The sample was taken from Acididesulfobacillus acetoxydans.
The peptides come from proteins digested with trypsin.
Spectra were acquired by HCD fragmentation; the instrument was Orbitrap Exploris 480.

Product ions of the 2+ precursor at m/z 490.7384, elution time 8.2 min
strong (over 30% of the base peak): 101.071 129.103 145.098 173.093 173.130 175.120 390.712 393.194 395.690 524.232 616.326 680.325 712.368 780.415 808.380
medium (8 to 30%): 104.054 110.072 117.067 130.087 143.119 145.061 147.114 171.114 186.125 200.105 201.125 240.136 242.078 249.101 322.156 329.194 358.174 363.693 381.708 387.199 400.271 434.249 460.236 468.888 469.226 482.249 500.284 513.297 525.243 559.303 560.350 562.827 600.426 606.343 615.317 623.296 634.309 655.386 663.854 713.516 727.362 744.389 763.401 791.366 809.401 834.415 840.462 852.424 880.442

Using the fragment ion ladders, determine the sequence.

The precursor sits at m/z 490.7384 with charge 2+, so the neutral mass is 979.462 Da.

y series from the C-terminal end, starting value H2O + H+ (19.018):
y1 175.120: +156.102 = R
y2 322.156: +147.036 = M(+15.99)
y3 393.194: +71.038 = A
y4 524.232: +131.038 = M
y5 623.296: +99.064 = V
y6 680.325: +57.029 = G
y7 808.380: +128.055 = Q
Interval from the last y ion to the full peptide (MH+): 172.09 = a gap consistent with A + T

b ions read from the N-terminal end; the starting point is a proton (1.007):
b2 173.093: +172.086 = a gap consistent with A + T
b4 358.174: +185.081 = a gap consistent with A + N, or G + Q

So far the sequence reads (172.086 Da)QGVMAM[Oxidation]R, with masses in place of the unread parts.

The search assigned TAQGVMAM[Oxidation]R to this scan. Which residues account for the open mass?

172.086 Da is TA, whose residues add up to 172.085.
The peptide's calculated mass is 979.458 Da.

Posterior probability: 0.98
Assignments: Q immonium 101.071, M immonium 104.054, a(2)+ 145.098, b(2)+ 173.093, y(1)+ 175.120, y(2)+ 322.156, y(3)-CH4SO+ 329.194, b(4)+ 358.174, y(3)+ 393.194, y(4)-CH4SO+ 460.236, y(4)+ 524.232, y(5)-CH4SO+ 559.303, y(6)-CH4SO+ 616.326, y(5)+ 623.296, y(6)+ 680.325, y(7)-CH4SO+ 744.389, y(7)-NH3+ 791.366, y(7)+ 808.380